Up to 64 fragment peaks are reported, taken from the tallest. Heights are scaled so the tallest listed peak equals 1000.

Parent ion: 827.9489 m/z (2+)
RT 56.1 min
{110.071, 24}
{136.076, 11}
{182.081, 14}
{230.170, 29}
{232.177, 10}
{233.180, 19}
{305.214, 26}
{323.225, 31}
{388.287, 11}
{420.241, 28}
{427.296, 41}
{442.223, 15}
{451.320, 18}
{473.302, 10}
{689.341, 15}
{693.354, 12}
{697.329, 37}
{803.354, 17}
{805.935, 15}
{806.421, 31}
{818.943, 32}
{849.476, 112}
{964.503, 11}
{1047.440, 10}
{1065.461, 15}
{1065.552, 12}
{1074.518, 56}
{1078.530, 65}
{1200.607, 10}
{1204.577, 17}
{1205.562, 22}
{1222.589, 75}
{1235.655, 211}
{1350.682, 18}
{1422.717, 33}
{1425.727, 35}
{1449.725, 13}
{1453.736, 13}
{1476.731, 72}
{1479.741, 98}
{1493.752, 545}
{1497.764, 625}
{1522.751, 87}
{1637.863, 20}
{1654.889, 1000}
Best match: unidentified

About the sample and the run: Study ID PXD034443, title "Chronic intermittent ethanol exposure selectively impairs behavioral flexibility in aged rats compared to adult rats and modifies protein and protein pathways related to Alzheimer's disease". Sample organism: Rattus norvegicus. Sample details: material: hippocampus; time: aged (70 weeks old at start); tmt mix: ethanol gavage and water gavage rats; fraction: 23. Protease: trypsin. Analysis was carried out on Q Exactive HF.